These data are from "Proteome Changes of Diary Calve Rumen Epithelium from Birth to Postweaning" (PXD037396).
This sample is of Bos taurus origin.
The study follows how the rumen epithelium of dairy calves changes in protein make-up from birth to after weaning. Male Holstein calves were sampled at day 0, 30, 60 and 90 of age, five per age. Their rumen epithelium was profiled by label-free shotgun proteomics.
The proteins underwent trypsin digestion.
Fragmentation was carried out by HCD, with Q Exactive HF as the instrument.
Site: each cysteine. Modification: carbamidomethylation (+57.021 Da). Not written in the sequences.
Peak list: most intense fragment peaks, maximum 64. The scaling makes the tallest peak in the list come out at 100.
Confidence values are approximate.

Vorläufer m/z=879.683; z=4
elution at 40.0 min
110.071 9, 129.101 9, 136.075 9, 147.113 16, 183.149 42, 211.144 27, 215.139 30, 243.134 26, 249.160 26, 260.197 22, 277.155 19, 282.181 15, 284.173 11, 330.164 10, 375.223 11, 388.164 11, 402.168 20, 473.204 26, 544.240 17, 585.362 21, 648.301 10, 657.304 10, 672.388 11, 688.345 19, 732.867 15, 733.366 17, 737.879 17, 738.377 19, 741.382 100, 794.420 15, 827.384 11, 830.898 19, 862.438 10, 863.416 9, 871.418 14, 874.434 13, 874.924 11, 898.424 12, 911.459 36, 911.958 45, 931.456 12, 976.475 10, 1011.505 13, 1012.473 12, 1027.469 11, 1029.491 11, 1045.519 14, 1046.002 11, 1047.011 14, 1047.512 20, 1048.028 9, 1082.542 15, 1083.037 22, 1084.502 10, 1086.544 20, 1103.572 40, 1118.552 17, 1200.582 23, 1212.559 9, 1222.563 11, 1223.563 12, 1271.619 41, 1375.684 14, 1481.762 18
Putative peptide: IESSSSHVAEGQTLDLNCLVSGQPHAQVTWHK, probability 0.99
Modifications: only the fixed ones | Monoisotopic mass: 3514.6899 Da | Matched intensity: 36% | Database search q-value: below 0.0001 | Neutral mass: 3514.703 Da
Peak annotations: 110.071: immonium H | 129.101: y1-H2O | 147.113: y1 | 215.139: a2 | 243.134: b2 | 284.173: y2 | 330.164: b3 | 388.164: LNC internal | 648.301: b13-H2O²⁺ | 657.304: b13²⁺ | 688.345: y12²⁺ | 737.879: y13²⁺ | 738.377: y13²⁺+i | 794.420: y14²⁺ | 827.384: b8 | 874.434: y15²⁺ | 898.424: b9 | 931.456: y16²⁺ | 1012.473: b19-H2O²⁺ | 1027.469: b10 | 1045.519: y18²⁺ | 1084.502: b11 | 1086.544: y9-NH3 | 1103.572: y9 | 1212.559: b12 | 1271.619: y11-NH3 | 1375.684: y12